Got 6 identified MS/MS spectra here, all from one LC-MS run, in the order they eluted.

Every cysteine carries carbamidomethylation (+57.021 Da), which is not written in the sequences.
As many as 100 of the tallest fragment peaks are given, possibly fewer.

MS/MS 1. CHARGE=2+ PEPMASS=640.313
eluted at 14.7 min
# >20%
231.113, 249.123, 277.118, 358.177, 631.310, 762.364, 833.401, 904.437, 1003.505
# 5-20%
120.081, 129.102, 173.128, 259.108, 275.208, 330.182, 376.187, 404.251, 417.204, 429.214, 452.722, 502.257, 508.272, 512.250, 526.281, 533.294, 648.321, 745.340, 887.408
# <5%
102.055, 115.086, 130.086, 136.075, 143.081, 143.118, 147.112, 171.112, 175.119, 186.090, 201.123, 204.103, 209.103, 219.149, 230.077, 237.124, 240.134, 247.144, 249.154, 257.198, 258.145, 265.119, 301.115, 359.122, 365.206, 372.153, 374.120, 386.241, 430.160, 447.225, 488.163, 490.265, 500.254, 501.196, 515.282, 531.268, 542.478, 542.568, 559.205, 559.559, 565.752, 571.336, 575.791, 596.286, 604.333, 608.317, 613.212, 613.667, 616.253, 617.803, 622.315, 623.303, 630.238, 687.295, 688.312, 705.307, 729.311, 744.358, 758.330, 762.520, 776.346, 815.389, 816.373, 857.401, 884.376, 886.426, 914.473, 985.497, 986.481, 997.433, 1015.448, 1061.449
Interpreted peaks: 147.112 -> y1 +K | 275.208 -> y2 +K | 404.251 -> y3 +E | 533.294 -> y4 +E | 648.321 -> y5 +D | 762.364 -> y6 +N | 833.401 -> y7 +A | 417.204 -> y7²⁺ | 904.437 -> y8 +A | 452.722 -> y8²⁺ | 1003.505 -> y9 +V | 502.257 -> y9²⁺ | 575.791 -> y10²⁺ +F | 277.118 -> b2 +EF | 376.187 -> b3 +V | 447.225 -> b4 +A | 129.102 -> y1-H2O | 130.086 -> y1-NH3 | 257.198 -> y2-H2O | 386.241 -> y3-H2O | 515.282 -> y4-H2O | 744.358 -> y6-H2O | 745.340 -> y6-NH3 | 815.389 -> y7-H2O | 816.373 -> y7-NH3 | 886.426 -> y8-H2O | 887.408 -> y8-NH3 | 985.497 -> y9-H2O | 986.481 -> y9-NH3 | 259.108 -> b2-H2O | 358.177 -> b3-H2O | 429.214 -> b4-H2O | 500.254 -> b5-H2O | 102.055 -> a1 | 249.123 -> a2 | 631.310 -> precursor-H2O²⁺ | 115.086 -> internal AA-CO | 143.081 -> internal AA | 143.118 -> internal VA-CO | 171.112 -> internal VA | 219.149 -> internal FV-CO | 230.077 -> internal ND | 240.134 -> internal EK-H2O | 247.144 -> internal FV | 258.145 -> internal EK | 301.115 -> internal AND | 359.122 -> internal NDE | 372.153 -> internal AAND | 374.120 -> internal DEE | 430.160 -> internal ANDE | 488.163 -> internal NDEE | 120.081 -> imm F
Likeliest peptide: EFVAANDEEKK (prob. 99%)
Elemental formula: C55H86N14O21; Measured neutral mass: 1278.611 Da

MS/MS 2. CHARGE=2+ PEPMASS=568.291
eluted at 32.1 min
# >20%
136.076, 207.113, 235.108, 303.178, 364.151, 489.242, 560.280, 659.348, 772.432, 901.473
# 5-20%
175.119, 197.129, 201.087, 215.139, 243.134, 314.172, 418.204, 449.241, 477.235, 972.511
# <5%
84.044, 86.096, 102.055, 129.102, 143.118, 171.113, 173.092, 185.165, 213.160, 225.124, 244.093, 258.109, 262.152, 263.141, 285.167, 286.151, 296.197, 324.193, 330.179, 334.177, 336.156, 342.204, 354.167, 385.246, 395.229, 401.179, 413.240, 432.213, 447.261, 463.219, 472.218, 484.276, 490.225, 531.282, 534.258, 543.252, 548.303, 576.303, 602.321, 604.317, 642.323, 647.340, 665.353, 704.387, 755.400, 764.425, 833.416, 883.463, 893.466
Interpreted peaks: 175.119 -> y1 +R | 303.178 -> y2 +Q | 418.204 -> y3 +D | 489.242 -> y4 +A | 560.280 -> y5 +A | 659.348 -> y6 +V | 330.179 -> y6²⁺ | 772.432 -> y7 +L | 901.473 -> y8 +E | 972.511 -> y9 +A | 235.108 -> b2 +YA | 364.151 -> b3 +E | 477.235 -> b4 +L | 576.303 -> b5 +V | 647.340 -> b6 +A | 285.167 -> y2-H2O | 286.151 -> y2-NH3 | 401.179 -> y3-NH3 | 472.218 -> y4-NH3 | 543.252 -> y5-NH3 | 642.323 -> y6-NH3 | 755.400 -> y7-NH3 | 883.463 -> y8-H2O | 207.113 -> a2 | 336.156 -> a3 | 449.241 -> a4 | 143.118 -> internal VA-CO | 171.113 -> internal VA | 173.092 -> internal AE-CO | 185.165 -> internal LV-CO | 201.087 -> internal AE | 213.160 -> internal LV | 215.139 -> internal EL-CO | 225.124 -> internal EL-H2O | 243.134 -> internal EL | 244.093 -> internal DQ | 258.109 -> internal AAD | 314.172 -> internal AEL | 324.193 -> internal ELV-H2O | 342.204 -> internal ELV | 413.240 -> internal AELV | 84.044 -> imm E-H2O | 86.096 -> imm L/I | 102.055 -> imm E | 136.076 -> imm Y
Likeliest peptide: YAELVAADQR (prob. 99%)
Elemental formula: C49H78N14O17; Measured neutral mass: 1134.567 Da

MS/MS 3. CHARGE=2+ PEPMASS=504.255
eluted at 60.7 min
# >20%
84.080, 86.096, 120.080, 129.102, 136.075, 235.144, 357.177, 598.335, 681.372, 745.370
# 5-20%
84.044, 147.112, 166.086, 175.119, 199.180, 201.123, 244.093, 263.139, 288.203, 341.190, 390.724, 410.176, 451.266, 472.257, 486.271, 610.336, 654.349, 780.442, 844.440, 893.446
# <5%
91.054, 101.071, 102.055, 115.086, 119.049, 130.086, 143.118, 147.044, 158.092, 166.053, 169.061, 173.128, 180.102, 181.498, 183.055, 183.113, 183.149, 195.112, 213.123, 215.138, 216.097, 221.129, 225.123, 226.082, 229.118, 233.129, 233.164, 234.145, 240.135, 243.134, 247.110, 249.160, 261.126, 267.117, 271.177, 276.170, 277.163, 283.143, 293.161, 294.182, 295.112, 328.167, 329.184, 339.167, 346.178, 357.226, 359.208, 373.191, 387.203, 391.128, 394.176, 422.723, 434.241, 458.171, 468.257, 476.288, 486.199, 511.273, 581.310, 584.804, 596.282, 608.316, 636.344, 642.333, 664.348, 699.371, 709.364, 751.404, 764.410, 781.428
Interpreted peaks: 175.119 -> y1 +R | 288.203 -> y2 +I | 451.266 -> y3 +Y | 598.335 -> y4 +F | 745.370 -> y5 +M(ox) | 373.191 -> y5²⁺ | 844.440 -> y6 +V | 422.723 -> y6²⁺ | 263.139 -> b2 +YV | 410.176 -> b3 +M(ox) | 158.092 -> y1-NH3 | 271.177 -> y2-NH3 | 434.241 -> y3-NH3 | 581.310 -> y4-NH3 | 681.372 -> y5-CH4SO | 341.190 -> y5-CH4SO²⁺ | 780.442 -> y6-CH4SO | 390.724 -> y6-CH4SO²⁺ | 346.178 -> b3-CH4SO | 235.144 -> a2 | 472.257 -> precursor-CH4SO²⁺ | 247.110 -> internal VM(ox) | 267.117 -> internal M(ox)F-CO | 295.112 -> internal M(ox)F | 394.176 -> internal VM(ox)F | 458.171 -> internal M(ox)FY | 86.096 -> imm L/I | 120.080 -> imm F | 136.075 -> imm Y
Likeliest peptide: YVM(ox)FYIR (prob. 99%)
Elemental formula: C49H70N10O11S; Measured neutral mass: 1006.495 Da

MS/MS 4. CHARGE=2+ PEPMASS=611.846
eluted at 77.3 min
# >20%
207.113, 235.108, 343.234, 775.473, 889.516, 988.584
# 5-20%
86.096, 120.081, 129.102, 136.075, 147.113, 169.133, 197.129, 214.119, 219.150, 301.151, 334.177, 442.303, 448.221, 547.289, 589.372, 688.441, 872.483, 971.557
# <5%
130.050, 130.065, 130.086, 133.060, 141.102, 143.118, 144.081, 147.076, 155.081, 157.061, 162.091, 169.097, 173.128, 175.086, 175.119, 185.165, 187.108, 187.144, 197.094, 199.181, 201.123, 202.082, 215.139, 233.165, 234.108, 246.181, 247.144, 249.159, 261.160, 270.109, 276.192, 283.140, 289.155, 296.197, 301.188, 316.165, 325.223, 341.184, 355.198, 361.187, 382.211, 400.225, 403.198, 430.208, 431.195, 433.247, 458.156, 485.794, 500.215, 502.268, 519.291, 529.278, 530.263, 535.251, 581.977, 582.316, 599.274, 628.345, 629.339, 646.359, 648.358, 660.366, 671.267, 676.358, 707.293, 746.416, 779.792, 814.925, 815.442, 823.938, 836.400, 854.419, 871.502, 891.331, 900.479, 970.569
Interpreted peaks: 147.113 -> y1 +K | 246.181 -> y2 +V | 343.234 -> y3 +P | 442.303 -> y4 +V | 589.372 -> y5 +F | 688.441 -> y6 +V | 775.473 -> y7 +S | 889.516 -> y8 +N | 988.584 -> y9 +V | 235.108 -> b2 +SF | 334.177 -> b3 +V | 448.221 -> b4 +N | 535.251 -> b5 +S | 129.102 -> y1-H2O | 130.086 -> y1-NH3 | 325.223 -> y3-H2O | 871.502 -> y8-H2O | 872.483 -> y8-NH3 | 970.569 -> y9-H2O | 971.557 -> y9-NH3 | 485.794 -> y9-H2O²⁺ | 316.165 -> b3-H2O | 430.208 -> b4-H2O | 431.195 -> b4-NH3 | 207.113 -> a2 | 169.097 -> internal SV-H2O | 169.133 -> internal VP-CO | 187.108 -> internal SV | 197.129 -> internal VP | 202.082 -> internal NS | 214.119 -> internal VN | 219.150 -> internal FV-CO | 247.144 -> internal FV | 283.140 -> internal VNS-H2O | 296.197 -> internal VPV | 301.151 -> internal VNS | 361.187 -> internal FVN | 433.247 -> internal SVFV | 120.081 -> imm F
Likeliest peptide: SFVNSVFVPVK (prob. 99%)
Elemental formula: C59H91N13O15; Measured neutral mass: 1221.677 Da

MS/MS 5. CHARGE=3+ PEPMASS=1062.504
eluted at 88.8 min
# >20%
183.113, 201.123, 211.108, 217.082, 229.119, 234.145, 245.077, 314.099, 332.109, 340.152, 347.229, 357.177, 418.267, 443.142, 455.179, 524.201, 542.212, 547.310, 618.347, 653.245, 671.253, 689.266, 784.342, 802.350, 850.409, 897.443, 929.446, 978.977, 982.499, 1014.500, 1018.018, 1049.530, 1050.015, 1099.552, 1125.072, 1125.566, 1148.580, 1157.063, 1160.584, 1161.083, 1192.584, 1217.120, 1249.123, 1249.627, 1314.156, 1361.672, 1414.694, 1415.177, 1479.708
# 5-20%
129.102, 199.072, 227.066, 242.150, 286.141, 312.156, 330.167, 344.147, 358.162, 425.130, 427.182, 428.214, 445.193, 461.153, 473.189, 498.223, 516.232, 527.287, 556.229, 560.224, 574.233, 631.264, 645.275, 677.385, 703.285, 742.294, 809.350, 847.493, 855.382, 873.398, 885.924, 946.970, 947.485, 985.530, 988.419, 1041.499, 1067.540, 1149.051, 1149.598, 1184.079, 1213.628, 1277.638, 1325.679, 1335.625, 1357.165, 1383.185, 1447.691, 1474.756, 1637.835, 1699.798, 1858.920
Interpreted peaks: 234.145 -> y2 +SK | 347.229 -> y3 +L | 418.267 -> y4 +A | 547.310 -> y5 +E | 618.347 -> y6 +A | 1049.530 -> y10 | 1277.638 -> y12 +EV | 1414.694 -> y13 +H | 1699.798 -> y16 +GNN | 850.409 -> y16²⁺ | 885.924 -> y17²⁺ +A | 929.446 -> y18²⁺ +S | 978.977 -> y19²⁺ +V | 1014.500 -> y20²⁺ +A | 1050.015 -> y21²⁺ +A | 1099.552 -> y22²⁺ +V | 1157.063 -> y23²⁺ +D | 1192.584 -> y24²⁺ +A | 1249.123 -> y25²⁺ +L | 1357.165 -> y27²⁺ +SE | 229.119 -> b2 +EV | 358.162 -> b3 +E | 473.189 -> b4 +D | 560.224 -> b5 +S | 689.266 -> b6 +E | 802.350 -> b7 +L | 988.419 -> b9 +AD | 129.102 -> y1-H2O | 985.530 -> y10-CH4SO | 897.443 -> y18-CH4SO²⁺ | 982.499 -> y20-CH4SO²⁺ | 1018.018 -> y21-CH4SO²⁺ | 1041.499 -> y21-NH3²⁺ | 1160.584 -> y24-CH4SO²⁺ | 1184.079 -> y24-NH3²⁺ | 1217.120 -> y25-CH4SO²⁺ | 211.108 -> b2-H2O | 340.152 -> b3-H2O | 455.179 -> b4-H2O | 542.212 -> b5-H2O | 671.253 -> b6-H2O | 784.342 -> b7-H2O | 855.382 -> b8-H2O | 201.123 -> a2 | 330.167 -> a3 | 445.193 -> a4 | 199.072 -> internal SE-H2O | 217.082 -> internal SE | 227.066 -> internal ED-H2O | 242.150 -> internal VAA | 245.077 -> internal ED | 286.141 -> internal ADV | 314.099 -> internal EDS-H2O | 332.109 -> internal EDS | 344.147 -> internal VED | 357.177 -> internal ADVA | 461.153 -> internal EDSE | 1161.083 -> y24-CH4SO²⁺ 13C | 1249.627 -> y25²⁺ 13C
Likeliest peptide: EVEDSELADVAAVSAGNNHEVGNM(ox)IAEALSK (prob. 99%)
Elemental formula: C131H213N37O53S; Measured neutral mass: 3184.490 Da

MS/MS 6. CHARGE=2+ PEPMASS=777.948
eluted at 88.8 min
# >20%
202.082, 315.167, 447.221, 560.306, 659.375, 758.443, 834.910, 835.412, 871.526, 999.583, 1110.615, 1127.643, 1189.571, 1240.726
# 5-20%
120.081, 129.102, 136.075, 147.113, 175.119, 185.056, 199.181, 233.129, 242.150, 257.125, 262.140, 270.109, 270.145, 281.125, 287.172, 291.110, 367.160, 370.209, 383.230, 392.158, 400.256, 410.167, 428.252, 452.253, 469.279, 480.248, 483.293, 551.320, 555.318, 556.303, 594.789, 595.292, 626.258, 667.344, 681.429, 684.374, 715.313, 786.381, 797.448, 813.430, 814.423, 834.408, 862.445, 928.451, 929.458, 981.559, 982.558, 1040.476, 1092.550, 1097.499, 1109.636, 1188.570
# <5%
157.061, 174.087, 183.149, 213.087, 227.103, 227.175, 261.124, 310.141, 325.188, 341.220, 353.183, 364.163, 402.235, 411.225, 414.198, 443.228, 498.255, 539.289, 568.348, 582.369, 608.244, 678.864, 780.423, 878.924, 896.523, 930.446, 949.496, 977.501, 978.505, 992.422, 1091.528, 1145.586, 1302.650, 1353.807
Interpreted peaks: 147.113 -> y1 +K | 262.140 -> y2 +D | 447.221 -> y4 +GQ | 560.306 -> y5 +I | 659.375 -> y6 +V | 758.443 -> y7 +V | 871.526 -> y8 +I | 999.583 -> y9 +Q | 1127.643 -> y10 +Q | 1240.726 -> y11 +I | 1353.807 -> y12 +L | 202.082 -> b2 +SN | 315.167 -> b3 +L | 428.252 -> b4 +I | 556.303 -> b5 +Q | 684.374 -> b6 +Q | 797.448 -> b7 +I | 896.523 -> b8 +V | 129.102 -> y1-H2O | 982.558 -> y9-NH3 | 1109.636 -> y10-H2O | 1110.615 -> y10-NH3 | 555.318 -> y10-H2O²⁺ | 185.056 -> b2-NH3 | 411.225 -> b4-NH3 | 539.289 -> b5-NH3 | 667.344 -> b6-NH3 | 780.423 -> b7-NH3 | 174.087 -> a2 | 287.172 -> a3 | 400.256 -> a4 | 199.181 -> internal LI-CO | 227.175 -> internal LI | 242.150 -> internal IQ | 257.125 -> internal QQ | 341.220 -> internal NLI | 370.209 -> internal IQQ | 414.198 -> internal IGQD | 469.279 -> internal NLIQ | 483.293 -> internal LIQQ
Likeliest peptide: SNLIQQIVVIGQDK (prob. 99%)
Elemental formula: C68H119N19O22; Measured neutral mass: 1553.881 Da
Probable second peptide in the scan: FGGDTPYSIM(ox)FGPDICGYSTK, charge 3, m/z 777.01; its peaks: 498.255 -> y4 | 715.313 -> y6 | 1040.476 -> y9 | 1097.499 -> y10

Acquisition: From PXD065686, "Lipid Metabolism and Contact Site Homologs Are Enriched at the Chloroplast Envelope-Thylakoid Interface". Species sampled: Lathyrus oleraceus. Sample conditions: material: chloroplast membrane fraction; extract: sucrose gradient membrane fraction, in-gel tryptic digest. The protease here was trypsin. Measured on Orbitrap Eclipse.